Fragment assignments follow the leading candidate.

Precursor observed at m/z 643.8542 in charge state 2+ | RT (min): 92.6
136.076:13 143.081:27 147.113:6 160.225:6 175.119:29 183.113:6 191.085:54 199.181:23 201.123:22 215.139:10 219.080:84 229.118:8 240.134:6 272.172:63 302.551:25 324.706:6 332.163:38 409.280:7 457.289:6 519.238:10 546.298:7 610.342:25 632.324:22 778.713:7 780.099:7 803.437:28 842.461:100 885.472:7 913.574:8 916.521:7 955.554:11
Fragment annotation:
y1	147.11
a2	191.09
b2	219.08
b3	332.16
y4	519.24
y5	632.32
y7	842.46
y8	955.55
Candidates, best first:
1) SMLIPLLQEDK	0.99
PTMs: none
Precursor error: -1.0 ppm
Intensity explained: 48%
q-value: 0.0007
Precursor neutral mass: 1285.694 Da

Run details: Material from Cajanus cajan was analysed. Recorded for this sample: material: leaf. Proteolysis: trypsin. Instrument of acquisition: Q Exactive HF.